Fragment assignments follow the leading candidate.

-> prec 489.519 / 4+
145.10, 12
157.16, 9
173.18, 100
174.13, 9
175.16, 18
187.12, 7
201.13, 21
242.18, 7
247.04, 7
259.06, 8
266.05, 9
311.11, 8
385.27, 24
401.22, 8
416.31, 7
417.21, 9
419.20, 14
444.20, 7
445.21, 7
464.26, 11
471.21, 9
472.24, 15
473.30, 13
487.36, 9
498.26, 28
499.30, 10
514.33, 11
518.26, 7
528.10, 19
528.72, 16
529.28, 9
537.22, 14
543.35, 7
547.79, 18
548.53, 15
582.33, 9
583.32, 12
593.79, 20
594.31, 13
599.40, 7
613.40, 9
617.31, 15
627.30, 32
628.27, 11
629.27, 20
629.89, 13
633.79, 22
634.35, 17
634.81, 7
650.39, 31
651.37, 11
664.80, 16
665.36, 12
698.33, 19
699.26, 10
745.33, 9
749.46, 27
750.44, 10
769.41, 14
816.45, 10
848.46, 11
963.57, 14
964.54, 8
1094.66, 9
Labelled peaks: y1 (175.16), y5 (617.31), y6 (745.33), y7 (816.45), y9^2 (537.22), y10^2 (593.79), y11^2 (629.27), y12^2 (664.80), b4 (498.26), b5 (627.30), b6 (698.33), b7 (769.41), y4-NH3 (471.21), b3 or b7^2 (385.27), b4+i (499.30), b5+i (628.27), b6+i (699.26)
Peptide: RVELEAALQQ(deam)AKEELAR [85%] or RVELEAALQ(deam)QAKEELAR [10%]
The doubt is over which residue is modified.
Molecular formula: C83H143N25O29
Matched intensity: 30%
Bond coverage: 9 of 16
Stretches of unproven order: R1-L4, Q9-Q10, E13-A16

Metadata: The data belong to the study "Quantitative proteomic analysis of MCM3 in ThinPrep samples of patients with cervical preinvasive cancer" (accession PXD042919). The origin of the sample is Homo sapiens. Sample conditions: material: cervical cytology cells (ThinPrep liquid-based sample); method: Orbitrap Fusion Lumos, DDA. The proteins were cleaved with trypsin. Fragment tolerance: 0.5 m/z.